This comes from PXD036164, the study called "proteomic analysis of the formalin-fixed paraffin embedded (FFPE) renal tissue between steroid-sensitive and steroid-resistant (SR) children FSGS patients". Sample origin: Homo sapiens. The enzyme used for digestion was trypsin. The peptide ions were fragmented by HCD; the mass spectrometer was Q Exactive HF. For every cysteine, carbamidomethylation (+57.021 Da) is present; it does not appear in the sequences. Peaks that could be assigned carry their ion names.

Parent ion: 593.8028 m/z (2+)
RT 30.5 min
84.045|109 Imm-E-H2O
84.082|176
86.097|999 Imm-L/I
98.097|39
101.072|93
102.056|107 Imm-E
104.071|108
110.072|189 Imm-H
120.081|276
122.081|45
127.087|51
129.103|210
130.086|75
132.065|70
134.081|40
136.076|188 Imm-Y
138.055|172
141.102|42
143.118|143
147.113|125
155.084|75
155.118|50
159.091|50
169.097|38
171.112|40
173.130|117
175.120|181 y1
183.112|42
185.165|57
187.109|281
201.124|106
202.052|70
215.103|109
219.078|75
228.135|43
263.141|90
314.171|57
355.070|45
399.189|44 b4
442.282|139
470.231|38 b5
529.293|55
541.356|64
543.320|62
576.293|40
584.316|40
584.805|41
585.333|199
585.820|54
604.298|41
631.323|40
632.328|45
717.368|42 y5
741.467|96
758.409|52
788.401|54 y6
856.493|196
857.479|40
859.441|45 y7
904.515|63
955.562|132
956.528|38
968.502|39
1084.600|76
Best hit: [+27.9949]-ADLAAIYHER
Estimated confidence: 35%
Measured neutral mass: 1185.591 Da